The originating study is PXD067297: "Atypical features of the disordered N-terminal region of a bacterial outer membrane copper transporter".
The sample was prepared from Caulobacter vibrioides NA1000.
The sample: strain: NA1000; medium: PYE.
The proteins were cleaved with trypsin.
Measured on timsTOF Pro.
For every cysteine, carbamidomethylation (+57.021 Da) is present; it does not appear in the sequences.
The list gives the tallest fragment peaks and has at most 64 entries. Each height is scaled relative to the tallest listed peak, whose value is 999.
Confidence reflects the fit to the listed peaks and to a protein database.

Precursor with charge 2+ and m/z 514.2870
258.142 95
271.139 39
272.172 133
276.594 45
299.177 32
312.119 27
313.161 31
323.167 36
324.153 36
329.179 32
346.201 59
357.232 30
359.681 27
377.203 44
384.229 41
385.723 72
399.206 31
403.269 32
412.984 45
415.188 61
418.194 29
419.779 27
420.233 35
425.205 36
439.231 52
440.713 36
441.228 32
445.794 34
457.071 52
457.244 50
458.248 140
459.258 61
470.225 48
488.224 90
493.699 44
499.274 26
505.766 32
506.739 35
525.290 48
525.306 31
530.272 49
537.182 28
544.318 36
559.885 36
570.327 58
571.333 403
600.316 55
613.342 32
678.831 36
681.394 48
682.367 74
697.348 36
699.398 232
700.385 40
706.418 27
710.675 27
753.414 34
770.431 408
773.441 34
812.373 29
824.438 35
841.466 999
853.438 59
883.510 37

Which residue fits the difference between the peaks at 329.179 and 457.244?
The gap amounts to 128.065; the matching residue is glutamine (Q) at residue mass 128.059.

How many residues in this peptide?
Residues: 9.

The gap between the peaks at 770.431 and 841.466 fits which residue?
The observed gap, 71.035, agrees with the residue mass of alanine (A), 71.037.

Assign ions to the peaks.
272.172  y2
458.248  y3
571.333  y4
699.398  y5
770.431  y6
385.723  y6^2
841.466  y7
258.142  b3
329.179  b4
457.244  b5
570.327  b6
441.228  y3-17
682.367  y5-17
753.414  y6-17
377.203  y6-17^2
824.438  y7-17
439.231  b5-18
505.766  prec-17^2
271.139  AAQ internal

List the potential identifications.
SVAAQIWPR - 0.99